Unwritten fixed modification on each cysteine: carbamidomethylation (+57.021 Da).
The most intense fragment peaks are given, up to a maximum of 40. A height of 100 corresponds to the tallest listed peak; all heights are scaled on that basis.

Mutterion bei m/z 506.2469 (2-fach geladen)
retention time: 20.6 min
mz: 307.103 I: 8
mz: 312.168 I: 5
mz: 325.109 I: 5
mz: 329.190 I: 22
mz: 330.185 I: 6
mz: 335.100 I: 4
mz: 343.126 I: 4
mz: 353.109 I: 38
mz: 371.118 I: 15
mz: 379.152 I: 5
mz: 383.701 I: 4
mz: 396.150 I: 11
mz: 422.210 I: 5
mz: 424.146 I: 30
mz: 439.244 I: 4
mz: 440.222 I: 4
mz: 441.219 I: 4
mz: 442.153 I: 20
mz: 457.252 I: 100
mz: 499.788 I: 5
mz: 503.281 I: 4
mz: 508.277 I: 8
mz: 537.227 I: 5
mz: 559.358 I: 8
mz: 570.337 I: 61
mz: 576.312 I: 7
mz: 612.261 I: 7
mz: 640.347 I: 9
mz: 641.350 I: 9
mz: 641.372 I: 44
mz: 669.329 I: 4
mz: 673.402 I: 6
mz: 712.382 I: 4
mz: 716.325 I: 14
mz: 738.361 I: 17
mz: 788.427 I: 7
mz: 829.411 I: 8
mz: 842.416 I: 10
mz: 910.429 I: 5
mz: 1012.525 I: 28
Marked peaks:
329.190	y3
457.252	y5
570.337	y6
641.372	y7
371.118	b4
442.153	b5
612.261	b7
312.168	y3-NH3
440.222	y5-NH3
353.109	b4-H2O
424.146	b5-H2O
537.227	b6-H2O
343.126	a4
Sequences that fit:
#1 [-17.0265]-QDGSALGAGPR | secure
Elemental formula: C41H66N14O16 | Calculated monoisotopic mass: 1010.4781 Da | Precursor error: +1.1 ppm | Backbone bonds with an ion: 5 of 10 | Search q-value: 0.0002 | Organism: Caulobacter vibrioides | Measured neutral mass: 1010.479 Da

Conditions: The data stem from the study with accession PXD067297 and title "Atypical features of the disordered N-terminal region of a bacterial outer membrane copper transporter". This sample is of Caulobacter vibrioides NA1000 origin. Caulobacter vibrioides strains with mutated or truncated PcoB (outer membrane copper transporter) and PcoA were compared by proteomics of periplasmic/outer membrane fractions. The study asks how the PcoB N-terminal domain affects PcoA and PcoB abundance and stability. Sample conditions: strain: NA1000; medium: PYE. Proteins were cut into peptides with trypsin. What were the spectra measured on? timsTOF Pro.